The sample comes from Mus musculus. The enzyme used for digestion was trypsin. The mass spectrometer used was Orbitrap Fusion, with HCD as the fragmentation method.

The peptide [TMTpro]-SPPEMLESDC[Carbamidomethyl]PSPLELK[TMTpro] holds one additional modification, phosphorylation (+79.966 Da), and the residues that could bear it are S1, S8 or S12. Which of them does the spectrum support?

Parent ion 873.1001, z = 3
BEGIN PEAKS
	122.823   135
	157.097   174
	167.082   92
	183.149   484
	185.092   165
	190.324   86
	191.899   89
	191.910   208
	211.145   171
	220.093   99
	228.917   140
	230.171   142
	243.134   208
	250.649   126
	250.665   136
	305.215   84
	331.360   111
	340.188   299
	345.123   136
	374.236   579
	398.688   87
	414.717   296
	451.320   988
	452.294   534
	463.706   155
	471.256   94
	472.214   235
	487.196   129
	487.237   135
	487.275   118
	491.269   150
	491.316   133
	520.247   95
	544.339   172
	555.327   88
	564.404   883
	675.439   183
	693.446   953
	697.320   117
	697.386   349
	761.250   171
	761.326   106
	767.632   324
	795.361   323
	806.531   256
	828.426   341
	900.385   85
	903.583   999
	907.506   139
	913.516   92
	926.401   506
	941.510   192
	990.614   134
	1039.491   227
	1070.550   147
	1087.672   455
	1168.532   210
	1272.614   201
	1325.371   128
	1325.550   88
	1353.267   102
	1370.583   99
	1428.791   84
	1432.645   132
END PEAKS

Evidence: b1 at 472.214, b4 at 795.361 and b5 at 926.401. Fits S1. Does not fit S8. Compatible with b4 at 795.361, b5 at 926.401 and y7 at 1087.672: S1. Not compatible: S12. The modification is placed on S1, which gives [TMTpro]-S[Phospho]PPEMLESDC[Carbamidomethyl]PSPLELK[TMTpro].

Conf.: secure, 99%
Fragment ions: 903.583 is y5; 451.320 is y1; 693.446 is y3; 564.404 is y2; 452.294 is y5(2+); 926.401 is b5; 183.149 is internal PL-28; 1087.672 is y7; 697.386 is b4-98; 828.426 is b5-98; 795.361 is b4; 340.188 is internal PLE; 806.531 is y4; 472.214 is b1; 1039.491 is b6; 1168.532 is b7; 243.134 is internal LE; 1272.614 is b9-98; 941.510 is b6-98; 675.439 is y3-18; 157.097 is internal PS-28; 544.339 is y7(2+); 211.145 is internal PL; 185.092 is internal PS; 1070.550 is b7-98; 345.123 is internal C[Carbamidomethyl]PS; 990.614 is y6; 1432.645 is b10-98; 697.320 is internal PPEMLE; 1370.583 is b9; 167.082 is internal PS-18; 305.215 is cleaved tag